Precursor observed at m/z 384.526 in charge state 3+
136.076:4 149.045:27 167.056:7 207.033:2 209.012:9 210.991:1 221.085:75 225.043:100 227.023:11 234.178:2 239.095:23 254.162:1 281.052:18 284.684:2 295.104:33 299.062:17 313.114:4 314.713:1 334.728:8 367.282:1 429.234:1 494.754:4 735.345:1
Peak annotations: y7 (735.345) | y9²⁺ (494.754) | imm. Y (136.076)
Interpretation: YPRPGTSRSM (60%); alternatively none of these (40%)
Neutral mass: 1150.556 Da

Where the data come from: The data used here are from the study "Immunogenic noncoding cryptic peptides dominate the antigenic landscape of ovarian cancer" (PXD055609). The material is from Homo sapiens. Sample details: clinical group: metastatic ovarian cancer; extract: HLA class I immunopeptidome. The analysis was done without digesting the sample with a protease. Which instrument and fragmentation? Orbitrap Eclipse and HCD.